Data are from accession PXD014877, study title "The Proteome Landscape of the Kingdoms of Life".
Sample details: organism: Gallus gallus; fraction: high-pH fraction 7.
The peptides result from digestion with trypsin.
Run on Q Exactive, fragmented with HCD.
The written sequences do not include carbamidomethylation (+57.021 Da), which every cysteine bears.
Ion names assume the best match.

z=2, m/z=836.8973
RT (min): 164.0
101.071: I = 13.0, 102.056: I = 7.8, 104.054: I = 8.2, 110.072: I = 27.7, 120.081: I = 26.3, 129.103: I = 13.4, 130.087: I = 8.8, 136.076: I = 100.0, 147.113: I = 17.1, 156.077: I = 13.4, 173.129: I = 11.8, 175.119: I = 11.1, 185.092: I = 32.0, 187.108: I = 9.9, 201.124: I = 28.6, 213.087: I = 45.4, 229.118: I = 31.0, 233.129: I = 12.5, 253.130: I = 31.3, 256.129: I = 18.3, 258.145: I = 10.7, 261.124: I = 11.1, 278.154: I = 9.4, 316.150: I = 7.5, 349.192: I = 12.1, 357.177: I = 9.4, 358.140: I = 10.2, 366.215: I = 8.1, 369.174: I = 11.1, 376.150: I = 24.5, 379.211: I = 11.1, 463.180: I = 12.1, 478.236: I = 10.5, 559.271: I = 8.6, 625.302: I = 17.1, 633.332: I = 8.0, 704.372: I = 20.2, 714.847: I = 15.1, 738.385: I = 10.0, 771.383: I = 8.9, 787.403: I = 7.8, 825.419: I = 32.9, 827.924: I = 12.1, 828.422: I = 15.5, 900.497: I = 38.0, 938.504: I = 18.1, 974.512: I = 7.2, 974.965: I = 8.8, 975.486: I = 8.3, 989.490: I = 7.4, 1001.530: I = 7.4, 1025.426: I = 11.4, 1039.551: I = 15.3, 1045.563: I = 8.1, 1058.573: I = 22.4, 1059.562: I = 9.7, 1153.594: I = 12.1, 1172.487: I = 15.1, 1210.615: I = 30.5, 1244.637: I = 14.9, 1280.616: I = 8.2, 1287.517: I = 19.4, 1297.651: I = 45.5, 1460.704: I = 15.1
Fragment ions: y1 +K = 147.11 | y2 +M = 278.15 | y3 +A = 349.19 | y4 +Q(+0.98) = 478.24 | y5 +F = 625.30 | y6 +L = 738.39 | y7 +S = 825.42 | y8 +I = 938.50 | y9 +T = 1039.55 | y10 +N = 1153.59 | y11 +G = 1210.62 | y12 +S = 1297.65 | y13 +Y = 1460.70 | b2 +DP = 213.09 | b3 +Y = 376.15 | b4 +S = 463.18 | y1-18 = 129.10 | y1-17 = 130.09 | y2-17 = 261.12 | y12-17 = 1280.62 | b3-18 = 358.14 | a2 = 185.09 | internal IS-28 = 173.13 | internal IS = 201.12 | Imm-M = 104.05 | Imm-F = 120.08 | Imm-Y = 136.08
Likeliest peptide: DPYSGNTISLFQ(+0.98)AMK (0.99)
Modifications: deamidation on Q12 | Formula: C74H113N17O25S | Monoisotopic mass: 1671.7814 Da | Precursor mass error: -0.8 ppm | Intensity explained: 54% | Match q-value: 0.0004 | Protein match: Plectin (Plec, Q9QXS1) | Protein positions: 3582-3596 | Observed mass: 1671.780 Da | Order taken from the database: D1-P2